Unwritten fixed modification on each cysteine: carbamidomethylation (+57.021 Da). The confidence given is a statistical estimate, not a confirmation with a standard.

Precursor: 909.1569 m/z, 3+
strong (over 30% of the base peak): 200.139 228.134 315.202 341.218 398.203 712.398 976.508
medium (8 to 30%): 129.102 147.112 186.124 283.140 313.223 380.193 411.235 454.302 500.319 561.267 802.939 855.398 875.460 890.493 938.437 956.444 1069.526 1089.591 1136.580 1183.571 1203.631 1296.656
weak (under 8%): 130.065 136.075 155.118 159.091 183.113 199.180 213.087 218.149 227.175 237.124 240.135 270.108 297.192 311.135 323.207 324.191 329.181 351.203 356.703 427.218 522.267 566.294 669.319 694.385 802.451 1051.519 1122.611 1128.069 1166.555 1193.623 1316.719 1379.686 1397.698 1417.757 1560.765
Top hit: NLLLPGQKEEWTLNITYPDGKPAK
Assignment confidence: 99%
Runners-up: none
Elemental formula: C125H197N31O37
Theoretical neutral mass: 2724.4487 Da
Mass error: +0.1 ppm
Share of listed intensity explained: 77%
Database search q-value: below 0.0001
Annotation: y1-H2O = 129.102, Y immonium = 136.075, y1 = 147.112, W immonium = 159.091, int. GK = 186.124, int. LL-CO = 199.180, a2 = 200.139, int. PD = 213.087, y2 = 218.149, int. LL = 227.175, b2 = 228.134, int. PDG = 270.108, int. PGQ = 283.140, y3-H2O = 297.192, a3 = 313.223, y3 = 315.202, b3-H2O = 323.207, b3-NH3 = 324.191, int. TLN = 329.181, b3 = 341.218, y7^2 = 356.703, int. PDGK = 398.203, int. PGQK = 411.235, b4 = 454.302, y5 = 500.319, int. PDGKPA = 566.294, int. PGQKEE = 669.319, y7-H2O = 694.385, y7 = 712.398, y8 = 875.460, y9 = 976.508, y10 = 1089.591, b10 = 1122.611, y20-NH3^2 = 1128.069, y20^2 = 1136.580, y11 = 1203.631, y12 = 1316.719, y13 = 1417.757

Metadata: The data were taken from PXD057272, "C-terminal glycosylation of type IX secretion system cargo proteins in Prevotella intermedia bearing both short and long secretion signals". The biological source of the sample is Prevotella intermedia ATCC 25611 = DSM 20706. Sample details: strain: ATCC 25611; medium: brain-heart infusion and tryptic soy broth with hemin, vitamin K and cysteine; time: 24 h growth. The proteins were cleaved with trypsin. Data were collected on Orbitrap Fusion Lumos.